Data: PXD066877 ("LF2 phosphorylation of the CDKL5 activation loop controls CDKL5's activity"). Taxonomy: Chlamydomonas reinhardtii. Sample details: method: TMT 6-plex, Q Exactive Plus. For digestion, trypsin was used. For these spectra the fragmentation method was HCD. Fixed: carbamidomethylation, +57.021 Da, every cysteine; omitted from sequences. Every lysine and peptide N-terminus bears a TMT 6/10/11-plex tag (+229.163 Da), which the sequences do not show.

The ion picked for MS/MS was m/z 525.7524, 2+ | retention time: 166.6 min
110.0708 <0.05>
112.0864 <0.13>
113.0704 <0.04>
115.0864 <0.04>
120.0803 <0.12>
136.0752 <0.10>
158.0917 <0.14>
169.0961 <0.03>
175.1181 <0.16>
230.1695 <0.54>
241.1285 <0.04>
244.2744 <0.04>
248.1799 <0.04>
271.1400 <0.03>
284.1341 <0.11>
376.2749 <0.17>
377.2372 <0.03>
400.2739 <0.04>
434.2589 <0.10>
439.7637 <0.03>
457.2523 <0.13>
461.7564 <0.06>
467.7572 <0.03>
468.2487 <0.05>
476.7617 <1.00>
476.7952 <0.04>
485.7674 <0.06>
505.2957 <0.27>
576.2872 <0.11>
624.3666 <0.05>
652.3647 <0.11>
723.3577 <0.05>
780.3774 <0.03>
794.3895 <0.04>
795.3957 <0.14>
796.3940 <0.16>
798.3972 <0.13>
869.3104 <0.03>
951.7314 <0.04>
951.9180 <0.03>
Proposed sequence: FGAFGS[Phospho]R
Confidence: 98%
Mods: phosphorylation on S6; Formula: C42[13C]4H69N11[15N]O14P; Monoisotopic mass: 1049.4898 Da; Error: +0.4 ppm; Intensity explained: 61%; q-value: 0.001; From protein: Uncharacterized protein (CHLRE_16g658900v5, A0A2K3CTE7); Organism: Chlamydomonas reinhardtii
Explained peaks: 112.09 Imm-R-NH3, 120.08 Imm-F, 158.09 y1-NH3, 175.12 y1, 230.17 whole tag, 377.24 b1, 434.26 b2, 476.76 precursor-H3PO4²⁺, 505.30 b3, 576.29 y6-H3PO4, 624.37 a4, 652.36 b4